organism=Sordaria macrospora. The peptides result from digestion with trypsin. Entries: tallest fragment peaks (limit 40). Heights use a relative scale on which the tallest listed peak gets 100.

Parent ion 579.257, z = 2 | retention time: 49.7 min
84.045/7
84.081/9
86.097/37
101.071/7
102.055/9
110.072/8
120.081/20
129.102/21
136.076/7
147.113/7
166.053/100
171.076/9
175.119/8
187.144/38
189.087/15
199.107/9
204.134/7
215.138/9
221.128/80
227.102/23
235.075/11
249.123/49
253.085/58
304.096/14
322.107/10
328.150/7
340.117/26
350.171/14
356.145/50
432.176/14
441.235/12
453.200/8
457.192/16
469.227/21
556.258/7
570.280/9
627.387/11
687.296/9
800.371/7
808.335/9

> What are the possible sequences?
1) TFTPEEISSM(ox)	high

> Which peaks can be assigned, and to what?
84.045 [imm. E-H2O], 86.097 [imm. L/I], 102.055 [imm. E], 120.081 [imm. F], 166.053 [y1+], 189.087 [y2-CH4SO+], 199.107 [internal-TP], 221.128 [a2+], 227.102 [internal-PE], 235.075 [y2-H2O+], 249.123 [b2+], 253.085 [y2+], 322.107 [y3-H2O+], 328.150 [internal-TPE], 340.117 [y3+], 350.171 [b3+], 356.145 [internal-PEE], 453.200 [y4+], 457.192 [internal-TPEE], 469.227 [internal-PEEI], 556.258 [internal-PEEIS], 687.296 [b6-H2O+], 808.335 [y7+]

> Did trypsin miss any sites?
Missed cleavages: none.

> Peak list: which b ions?
b2 and b3.